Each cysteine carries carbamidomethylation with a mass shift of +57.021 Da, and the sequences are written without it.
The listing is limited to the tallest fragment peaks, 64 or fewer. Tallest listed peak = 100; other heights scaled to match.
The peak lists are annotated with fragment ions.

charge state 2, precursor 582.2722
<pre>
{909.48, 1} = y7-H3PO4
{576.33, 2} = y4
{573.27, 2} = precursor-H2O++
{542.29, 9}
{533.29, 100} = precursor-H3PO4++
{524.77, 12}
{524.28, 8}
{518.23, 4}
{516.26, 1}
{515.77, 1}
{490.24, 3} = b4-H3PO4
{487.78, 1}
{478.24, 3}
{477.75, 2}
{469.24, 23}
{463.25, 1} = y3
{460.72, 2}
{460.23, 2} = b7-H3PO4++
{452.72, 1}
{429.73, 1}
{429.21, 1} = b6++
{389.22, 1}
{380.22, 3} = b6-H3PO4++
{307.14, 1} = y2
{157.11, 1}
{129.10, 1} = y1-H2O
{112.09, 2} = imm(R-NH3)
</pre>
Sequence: RS[+79.9663]YTIRCK
Certainty: about even, 60%
Other possibilities: RSYT[+79.9663]IRCK - about even, 40%
Protein: Sperm protamine P1 (Prm1, P02319) | Residues: 42-49 | Precursor neutral mass: 1162.530 Da

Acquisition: Organism(s): Mus musculus. The sample: material: sperm; extract: acid-extracted protein, gel band of protamine 1 and 2. The peptides result from digestion with Lys-C. Data acquired on Q Exactive.